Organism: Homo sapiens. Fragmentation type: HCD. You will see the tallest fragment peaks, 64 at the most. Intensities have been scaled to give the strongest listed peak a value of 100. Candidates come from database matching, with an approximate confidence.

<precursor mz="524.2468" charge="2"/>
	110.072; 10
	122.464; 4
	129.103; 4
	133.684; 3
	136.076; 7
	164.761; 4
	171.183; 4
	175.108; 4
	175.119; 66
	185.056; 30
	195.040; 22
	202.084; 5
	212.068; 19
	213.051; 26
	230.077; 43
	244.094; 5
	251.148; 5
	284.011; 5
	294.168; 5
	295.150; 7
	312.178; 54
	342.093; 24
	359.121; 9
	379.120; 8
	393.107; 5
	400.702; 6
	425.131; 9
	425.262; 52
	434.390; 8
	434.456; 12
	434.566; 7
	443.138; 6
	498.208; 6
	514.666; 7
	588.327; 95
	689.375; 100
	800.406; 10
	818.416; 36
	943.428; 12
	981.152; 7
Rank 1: DNETYLHR
P(correct): 0.99
Molecular formula: C44H66N14O16
Theoretical neutral mass: 1046.4781 Da
Precursor mass error: +0.9 ppm
Bond coverage: 6 of 7
Observed mass: 1046.479 Da
Explained peaks: 110.072 imm. H | 136.076 imm. Y | 175.119 y1 | 202.084 a2 | 212.068 b2-H2O | 213.051 b2-NH3 | 230.077 b2 | 244.094 int(NE) | 294.168 y2-H2O | 295.150 y2-NH3 | 312.178 y2 | 342.093 b3-NH3 | 359.121 b3 | 400.702 y6-H2O(2+) | 425.262 y3 | 443.138 b4-NH3 | 588.327 y4 | 689.375 y5 | 800.406 y6-H2O | 818.416 y6